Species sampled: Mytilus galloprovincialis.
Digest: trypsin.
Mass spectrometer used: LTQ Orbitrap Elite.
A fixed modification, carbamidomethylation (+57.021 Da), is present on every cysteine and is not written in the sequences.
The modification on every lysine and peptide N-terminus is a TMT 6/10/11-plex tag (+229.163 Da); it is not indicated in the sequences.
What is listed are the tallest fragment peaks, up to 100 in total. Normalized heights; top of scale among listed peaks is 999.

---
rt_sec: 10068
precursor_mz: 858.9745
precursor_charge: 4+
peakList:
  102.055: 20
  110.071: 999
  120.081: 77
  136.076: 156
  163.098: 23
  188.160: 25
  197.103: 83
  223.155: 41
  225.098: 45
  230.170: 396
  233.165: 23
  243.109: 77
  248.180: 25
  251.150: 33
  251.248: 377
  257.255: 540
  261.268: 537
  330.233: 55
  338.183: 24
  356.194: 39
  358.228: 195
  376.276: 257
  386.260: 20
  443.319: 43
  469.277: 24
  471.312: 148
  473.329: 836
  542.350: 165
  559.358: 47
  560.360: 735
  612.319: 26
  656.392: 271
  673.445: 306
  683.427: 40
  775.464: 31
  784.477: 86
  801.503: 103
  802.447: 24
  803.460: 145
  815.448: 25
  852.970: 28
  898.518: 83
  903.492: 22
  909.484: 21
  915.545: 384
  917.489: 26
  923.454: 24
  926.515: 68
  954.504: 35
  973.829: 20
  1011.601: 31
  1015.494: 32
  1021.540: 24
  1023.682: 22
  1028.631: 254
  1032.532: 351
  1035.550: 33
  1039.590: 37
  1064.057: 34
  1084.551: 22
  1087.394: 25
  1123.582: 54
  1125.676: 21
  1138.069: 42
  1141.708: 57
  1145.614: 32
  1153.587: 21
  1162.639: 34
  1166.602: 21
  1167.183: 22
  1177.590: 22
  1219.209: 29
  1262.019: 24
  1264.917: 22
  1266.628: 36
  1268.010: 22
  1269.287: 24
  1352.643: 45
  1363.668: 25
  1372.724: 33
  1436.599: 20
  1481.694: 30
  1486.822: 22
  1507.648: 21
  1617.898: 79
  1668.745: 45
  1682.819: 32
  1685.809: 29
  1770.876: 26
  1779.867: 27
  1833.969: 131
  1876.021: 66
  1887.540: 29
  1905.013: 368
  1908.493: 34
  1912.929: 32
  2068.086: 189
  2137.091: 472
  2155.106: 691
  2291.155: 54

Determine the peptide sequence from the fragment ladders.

Precursor: m/z 858.9745; charge: 4+; neutral mass: 3431.869 Da.

y series, reading in from the C-terminus, initial value water plus a proton (19.018):
y1 376.276: +357.258 = K(+229.16)
y2 473.329: +97.053 = P
y3 560.360: +87.031 = S
y4 673.445: +113.085 = L/I
y5 801.503: +128.058 = Q
y6 915.545: +114.042 = N
y7 1028.631: +113.086 = L/I
y8 1141.708: +113.077 = L/I
Mass difference, last y ion to MH+: 2291.17 = a gap that this step does not resolve

Stepping through the b ions from the N-terminus, beginning from a proton (1.007):
b1 358.228: +357.221 = Q with the terminal +229.16
b2 471.312: +113.084 = L/I
b3 542.350: +71.038 = A
b4 656.392: +114.042 = N
b5 803.460: +147.068 = F
b(n) 1032.532: +229.072 = possibly D + N (order not shown)
b(n) 1145.614: +113.082 = L/I
b(n) 1617.898: +472.284 = possibly D + K(+229.16) (order not shown)
b(n) 1833.969: +216.071 = possibly D + T, or E + S (order not shown)
b(n) 1905.013: +71.044 = A
b(n) 2068.086: +163.073 = Y
b(n) 2155.106: +87.020 = S

b 2155.106 plus y 1141.708 differs from the neutral mass plus two protons by 137.07 = H

That gives QLANF[229.072]L[472.284][216.071]AYSHLLNQLSPK; these steps do not settle the rest. L = Leu or Ile.

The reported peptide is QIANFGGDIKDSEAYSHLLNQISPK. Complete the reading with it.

229.072 Da is GGD, whose residues add up to 229.070.
472.284 Da is K[TMT6plex]D, whose residues add up to 472.285.
216.071 Da is SE, whose residues add up to 216.075.
Total: 3431.866 Da calculated, 3431.869 Da from the precursor.

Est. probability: 0.99
Peak labels: Imm-E = 102.055 | Imm-H = 110.071 | Imm-F = 120.081 | Imm-Y = 136.076 | internal SH-CO = 197.103 | internal HL-CO = 223.155 | internal SH = 225.098 | tag ion = 230.170 | internal NQ = 243.109 | internal HL = 251.150 | a1 = 330.233 | internal SHL = 338.183 | internal LNQ = 356.194 | b1 = 358.228 | y1 = 376.276 | a2 = 443.319 | internal LLNQ = 469.277 | b2 = 471.312 | y2 = 473.329 | b3 = 542.350 | y3 = 560.360 | b4 = 656.392 | y4 = 673.445 | a5 = 775.464 | y5-NH3 = 784.477 | y5 = 801.503 | b5 = 803.460 | b12 2+ = 852.970 | y6-NH3 = 898.518 | y6 = 915.545 | y7-NH3 = 1011.601 | y7 = 1028.631 | b8 = 1032.532 | b17-NH3 2+ = 1138.069 | y8 = 1141.708 | b9 = 1145.614 | b11 = 1617.898 | b13 = 1833.969 | b14 = 1905.013 | b15 = 2068.086 | b16-H2O = 2137.091 | b16 = 2155.106